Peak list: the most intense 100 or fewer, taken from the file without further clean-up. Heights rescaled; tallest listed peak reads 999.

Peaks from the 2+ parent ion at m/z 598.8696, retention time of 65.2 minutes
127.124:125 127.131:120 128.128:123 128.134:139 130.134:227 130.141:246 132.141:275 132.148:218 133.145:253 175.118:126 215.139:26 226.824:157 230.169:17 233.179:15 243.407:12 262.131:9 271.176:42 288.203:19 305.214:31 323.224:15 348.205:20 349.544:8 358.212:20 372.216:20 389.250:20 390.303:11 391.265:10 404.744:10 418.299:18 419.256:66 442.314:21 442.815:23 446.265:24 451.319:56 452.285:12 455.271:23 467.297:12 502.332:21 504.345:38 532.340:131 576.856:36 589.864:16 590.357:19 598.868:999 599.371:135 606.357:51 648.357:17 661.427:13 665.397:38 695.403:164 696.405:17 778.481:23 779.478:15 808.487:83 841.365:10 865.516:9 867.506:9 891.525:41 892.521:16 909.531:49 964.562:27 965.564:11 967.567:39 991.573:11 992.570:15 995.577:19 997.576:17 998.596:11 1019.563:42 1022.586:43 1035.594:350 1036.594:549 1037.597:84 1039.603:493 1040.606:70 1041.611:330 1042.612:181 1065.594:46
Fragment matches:
ion	m/z
p++	598.868
reporter	132.141
reporter	133.145
reporter	130.141
reporter	130.134
reporter	132.148
b3	695.403
reporter	128.134
p++ M+1	599.371
b2	532.340
y1	175.118
reporter	127.124
reporter	128.128
reporter	127.131
b4	808.487
b1	419.256
b5	909.531
y2-NH3	271.176
b5-H2O	891.525
a2	504.345
y5	665.397
whole tag	305.214
y6	778.481
y4	502.332
y3	389.250
p-NH3++	590.357
y2	288.203
b3 M+1	696.405
b5-H2O M+1	892.521
p-H2O++	589.864
y6 M+1	779.478
a1	391.265
Proposed peptides:
1. [+304.2071]-NIYITIR, 0.99
Modifications: a TMTpro tag on the N-terminus
Precursor mass error: -0.3 ppm
Share of listed intensity explained: 56%
Backbone bonds with an ion: 6 of 6
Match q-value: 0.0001

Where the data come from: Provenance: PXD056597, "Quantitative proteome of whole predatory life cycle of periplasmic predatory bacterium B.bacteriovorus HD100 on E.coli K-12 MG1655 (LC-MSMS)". Sample from Bdellovibrio bacteriovorus HD100. Recorded for this sample: strain: HD100 and K-12 MG1655; material: cell pellet; genotype: wild type; medium: Ca/HEPES buffer. Proteins were cut into peptides with trypsin. Instrument of acquisition: Orbitrap Fusion Lumos.